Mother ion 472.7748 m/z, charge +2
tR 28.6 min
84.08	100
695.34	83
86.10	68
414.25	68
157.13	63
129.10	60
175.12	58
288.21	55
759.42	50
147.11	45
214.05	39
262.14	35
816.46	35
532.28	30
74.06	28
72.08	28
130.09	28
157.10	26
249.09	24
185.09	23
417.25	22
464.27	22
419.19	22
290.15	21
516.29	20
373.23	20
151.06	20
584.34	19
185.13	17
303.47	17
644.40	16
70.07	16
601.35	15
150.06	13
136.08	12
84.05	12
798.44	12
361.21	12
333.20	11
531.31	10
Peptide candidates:
1. KGDLGIVDK - very strong, 99%
Formula: C41H73N11O14; Calculated mass: 943.5338 Da; Mass error: +1.3 ppm; Share of listed intensity explained: 39%; Bonds covered: 6 of 8; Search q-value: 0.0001; Protein: 3'(2'),5'-bisphosphate nucleotidase 1 (Dmel\CG7789, Q9VAG9); Location: 32-40; Taxon: Drosophila melanogaster; Neutral mass: 943.535 Da; Stretches of unproven order: G2-D3, G5-I6
Fragment ions: y1 (147.11), y2 (262.14), y3 (361.21), y5 (531.31), y6 (644.40), y8 (816.46), b6 (584.34), b8 (798.44), y1-H2O (129.10), y1-NH3 (130.09), b7-H2O(2+) (333.20), precursor-NH3(2+) (464.27), imm. V (72.08), imm. K-NH3 (84.08), imm. L/I (86.10)

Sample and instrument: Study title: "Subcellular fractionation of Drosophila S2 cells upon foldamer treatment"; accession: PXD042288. The sample derives from Drosophila melanogaster. Sample conditions: material: cultured cells; medium: Schneider's Drosophila medium; time: 48 h. Digestion was done with trypsin. Mass spectrometer Q Exactive HF, fragmentation HCD.